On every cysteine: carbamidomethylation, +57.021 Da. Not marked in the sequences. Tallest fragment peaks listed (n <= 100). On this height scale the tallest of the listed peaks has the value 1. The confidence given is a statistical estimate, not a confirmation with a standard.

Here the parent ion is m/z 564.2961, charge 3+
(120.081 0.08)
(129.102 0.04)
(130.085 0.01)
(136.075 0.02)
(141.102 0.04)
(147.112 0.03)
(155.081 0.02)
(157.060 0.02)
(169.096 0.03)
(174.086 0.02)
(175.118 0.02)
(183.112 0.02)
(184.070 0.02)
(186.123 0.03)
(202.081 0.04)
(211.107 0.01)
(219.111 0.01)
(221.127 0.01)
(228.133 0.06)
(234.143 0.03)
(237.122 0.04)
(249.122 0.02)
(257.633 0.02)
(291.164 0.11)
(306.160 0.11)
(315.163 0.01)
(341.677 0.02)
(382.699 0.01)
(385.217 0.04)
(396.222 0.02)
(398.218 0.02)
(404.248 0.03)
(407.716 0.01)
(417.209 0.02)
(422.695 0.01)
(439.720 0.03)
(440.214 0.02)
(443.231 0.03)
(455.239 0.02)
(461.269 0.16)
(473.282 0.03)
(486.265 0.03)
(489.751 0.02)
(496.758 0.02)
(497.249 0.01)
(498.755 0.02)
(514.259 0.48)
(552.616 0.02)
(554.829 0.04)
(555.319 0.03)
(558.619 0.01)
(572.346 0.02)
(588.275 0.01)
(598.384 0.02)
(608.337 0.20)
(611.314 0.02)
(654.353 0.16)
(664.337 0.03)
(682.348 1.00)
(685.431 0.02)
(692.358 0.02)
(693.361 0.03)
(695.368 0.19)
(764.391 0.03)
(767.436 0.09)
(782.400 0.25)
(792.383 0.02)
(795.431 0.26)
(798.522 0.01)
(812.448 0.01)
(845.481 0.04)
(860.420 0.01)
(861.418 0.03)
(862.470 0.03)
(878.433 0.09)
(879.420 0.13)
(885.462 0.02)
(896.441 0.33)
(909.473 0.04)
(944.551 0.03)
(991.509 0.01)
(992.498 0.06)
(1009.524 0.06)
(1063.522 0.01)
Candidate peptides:
1. REVEPALNSSFGLGSK	secure
Modifications: none; Monoisotopic mass: 1689.8686 Da; Cleavages seen: 13 of 15; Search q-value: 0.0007; Cleavage: one end was not made by the enzyme
Peak labels: y1 147.112; y2 234.143; y3 291.164; y4 404.248; y5 461.269; y6 608.337; y7 695.368; y8 782.400; y9 896.441; y10 1009.524; b3 385.217; b4 514.259; b4^2 257.633; b5 611.314; b5^2 306.160; b6 682.348; b6^2 341.677; b7 795.431; b7^2 398.218; b8 909.473; b8^2 455.239; b9^2 498.755; y1-18 129.102; y1-17 130.085; y8-18 764.391; y8-18^2 382.699; y9-18 878.433; y9-17 879.420; y9-18^2 439.720; y9-17^2 440.214; y10-18 991.509; y10-17 992.498; y10-17^2 496.758; b4-17^2 249.122; b6-18 664.337; b9-18^2 489.751; a4 486.265; a6 654.353; a7 767.436; precursor-17^3 558.619; int PA-28 141.102; int PA 169.096; int NS-28 174.086; int NS-18 184.070; int NS 202.081; int LN 228.133; int LNS 315.163; int PALN 396.222; imm(F) 120.081

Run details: Peptides were generated by digestion with trypsin. Acquisition: HCD on Q Exactive.